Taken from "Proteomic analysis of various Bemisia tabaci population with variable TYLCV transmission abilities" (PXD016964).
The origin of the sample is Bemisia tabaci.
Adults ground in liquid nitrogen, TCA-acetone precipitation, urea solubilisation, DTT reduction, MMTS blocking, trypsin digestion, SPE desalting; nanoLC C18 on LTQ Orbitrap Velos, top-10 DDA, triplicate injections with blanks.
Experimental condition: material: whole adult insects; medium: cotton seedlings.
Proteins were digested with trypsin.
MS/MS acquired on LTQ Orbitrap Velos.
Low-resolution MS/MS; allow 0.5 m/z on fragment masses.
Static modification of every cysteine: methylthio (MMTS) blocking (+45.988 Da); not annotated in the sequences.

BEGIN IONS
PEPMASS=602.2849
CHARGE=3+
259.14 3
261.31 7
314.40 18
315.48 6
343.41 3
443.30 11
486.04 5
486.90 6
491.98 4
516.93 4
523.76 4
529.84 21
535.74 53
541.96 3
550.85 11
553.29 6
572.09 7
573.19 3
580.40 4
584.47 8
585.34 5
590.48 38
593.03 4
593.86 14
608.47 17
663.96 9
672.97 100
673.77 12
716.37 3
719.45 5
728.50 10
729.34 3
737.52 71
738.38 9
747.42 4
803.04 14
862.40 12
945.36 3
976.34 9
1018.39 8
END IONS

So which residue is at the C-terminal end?
R, arginine.

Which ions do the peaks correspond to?
259.14: y4++, 486.90: y8++, 550.85: y9++ +Q, 608.47: y10++ +D, 672.97: y11++ +E, 737.52: y12++ +E, 803.04: y13++ +M, 535.74: y13+++, 590.48: b5, 541.96: y9-H2O++, 663.96: y11-H2O++, 728.50: y12-H2O++

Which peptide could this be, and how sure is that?
1. EAMEEDQDNLIDKVR 0.99

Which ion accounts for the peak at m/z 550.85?
m/z 550.85 corresponds to y9++, i.e. the last 9 residues (QDNLIDKVR), charge 2+.

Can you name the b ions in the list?
b5.

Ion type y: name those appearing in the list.
y4, y8, y9, y10, y11, y12 and y13.